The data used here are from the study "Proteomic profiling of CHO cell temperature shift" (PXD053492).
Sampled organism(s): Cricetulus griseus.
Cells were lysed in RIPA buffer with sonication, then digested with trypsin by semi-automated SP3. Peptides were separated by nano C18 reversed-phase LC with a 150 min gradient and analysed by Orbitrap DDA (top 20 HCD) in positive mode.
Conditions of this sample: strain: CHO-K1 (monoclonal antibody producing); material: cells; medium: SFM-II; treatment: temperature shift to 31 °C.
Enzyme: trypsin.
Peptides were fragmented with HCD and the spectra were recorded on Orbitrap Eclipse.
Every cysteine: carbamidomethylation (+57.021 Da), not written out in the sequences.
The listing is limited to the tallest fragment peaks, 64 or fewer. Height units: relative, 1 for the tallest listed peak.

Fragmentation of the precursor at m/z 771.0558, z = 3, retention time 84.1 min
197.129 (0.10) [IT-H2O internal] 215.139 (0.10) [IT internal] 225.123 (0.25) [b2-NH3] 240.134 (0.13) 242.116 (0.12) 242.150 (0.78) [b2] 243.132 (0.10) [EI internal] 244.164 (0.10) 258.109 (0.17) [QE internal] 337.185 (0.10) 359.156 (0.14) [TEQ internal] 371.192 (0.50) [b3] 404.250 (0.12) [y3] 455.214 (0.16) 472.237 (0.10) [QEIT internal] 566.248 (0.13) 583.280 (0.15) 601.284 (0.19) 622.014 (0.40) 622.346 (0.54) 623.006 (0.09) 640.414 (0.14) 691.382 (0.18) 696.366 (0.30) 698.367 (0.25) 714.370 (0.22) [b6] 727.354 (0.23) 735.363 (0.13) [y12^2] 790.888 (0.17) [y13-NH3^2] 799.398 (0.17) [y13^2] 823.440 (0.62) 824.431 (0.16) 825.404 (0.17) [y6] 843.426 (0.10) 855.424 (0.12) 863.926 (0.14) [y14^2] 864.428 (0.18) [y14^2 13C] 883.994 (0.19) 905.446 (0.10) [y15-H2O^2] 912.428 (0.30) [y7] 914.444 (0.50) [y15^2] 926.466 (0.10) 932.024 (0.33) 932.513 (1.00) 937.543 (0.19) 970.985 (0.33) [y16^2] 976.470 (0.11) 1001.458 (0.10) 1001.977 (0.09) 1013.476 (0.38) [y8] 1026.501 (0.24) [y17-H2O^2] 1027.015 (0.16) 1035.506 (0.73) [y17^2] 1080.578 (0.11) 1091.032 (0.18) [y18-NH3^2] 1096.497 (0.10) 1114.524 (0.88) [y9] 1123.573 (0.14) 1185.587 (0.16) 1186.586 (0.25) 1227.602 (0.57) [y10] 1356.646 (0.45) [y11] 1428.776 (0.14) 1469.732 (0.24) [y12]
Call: IQEITEQLEITTSEYEKEK
Probability: 0.99
Not ruled out: nothing close
Modified residues: none
Formula: C100H163N23O39
Theoretical neutral mass: 2310.1479 Da
Precursor mass error: -1.0 ppm
Backbone bonds with an ion: 13 of 18
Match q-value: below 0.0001
Measured neutral mass: 2310.146 Da
Residues whose order the peaks leave open: I1-Q2, E14-E16, K17-K19